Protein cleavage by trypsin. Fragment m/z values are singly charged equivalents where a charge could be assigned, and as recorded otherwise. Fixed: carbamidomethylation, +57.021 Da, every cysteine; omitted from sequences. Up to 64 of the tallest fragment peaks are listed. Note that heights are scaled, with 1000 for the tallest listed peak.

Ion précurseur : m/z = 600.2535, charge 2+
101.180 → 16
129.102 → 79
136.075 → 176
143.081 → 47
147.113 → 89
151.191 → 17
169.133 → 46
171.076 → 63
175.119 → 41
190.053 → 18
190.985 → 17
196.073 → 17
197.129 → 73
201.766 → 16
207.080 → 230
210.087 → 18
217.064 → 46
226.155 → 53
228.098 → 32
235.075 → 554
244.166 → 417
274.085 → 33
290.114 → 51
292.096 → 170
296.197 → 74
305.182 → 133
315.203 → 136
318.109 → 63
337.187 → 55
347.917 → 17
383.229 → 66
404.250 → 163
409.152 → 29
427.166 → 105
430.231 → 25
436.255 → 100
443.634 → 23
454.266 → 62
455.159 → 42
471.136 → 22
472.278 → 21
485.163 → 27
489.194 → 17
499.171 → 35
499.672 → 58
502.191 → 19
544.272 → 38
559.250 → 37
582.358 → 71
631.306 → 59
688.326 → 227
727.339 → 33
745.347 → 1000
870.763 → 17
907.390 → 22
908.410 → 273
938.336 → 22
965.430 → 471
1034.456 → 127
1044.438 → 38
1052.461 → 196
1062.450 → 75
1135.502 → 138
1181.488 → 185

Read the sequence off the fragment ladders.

For precursor m/z 600.2535 and charge 2+: neutral mass 1198.492 Da.

y series, reading in from the C-terminus, initial value water plus a proton (19.018):
y1 147.113: +128.095 = K
y2 244.166: +97.053 = P
y3 315.203: +71.037 = A
y4 430.231: +115.028 = D
y5 544.272: +114.041 = N
y6 631.306: +87.034 = S
y7 688.326: +57.020 = G
y8 745.347: +57.021 = G
y9 908.410: +163.063 = Y
y10 965.430: +57.020 = G
y11 1052.461: +87.031 = S
Remainder from the last y ion to MH+: 147.04 = M(+15.99)

The b series is read from the N-terminus and starts from a proton (1.007):
b2 235.075: +234.068 = a gap that could be M(+15.99) + S
b3 292.096: +57.021 = G
b4 455.159: +163.063 = Y

For the matched peptide, M[+15.9949]SGYGGSNDAPK, the calculated mass is 1198.492 Da.

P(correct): 0.99
Fragment annotation:
745.347,y8
235.075,b2
965.430,y10
244.166,y2
908.410,y9
207.080,a2
688.326,y7
1052.461,y11
136.075,Imm-Y
292.096,b3
315.203,y3
1034.456,y11-H2O
427.166,a4
147.113,y1
129.102,y1-H2O
171.076,b2-CH4SO
631.306,y6
226.155,y2-H2O
217.064,b2-H2O
455.159,b4
544.272,y5
727.339,y8-H2O
274.085,b3-H2O
228.098,b3-CH4SO
430.231,y4
938.336,b10-H2O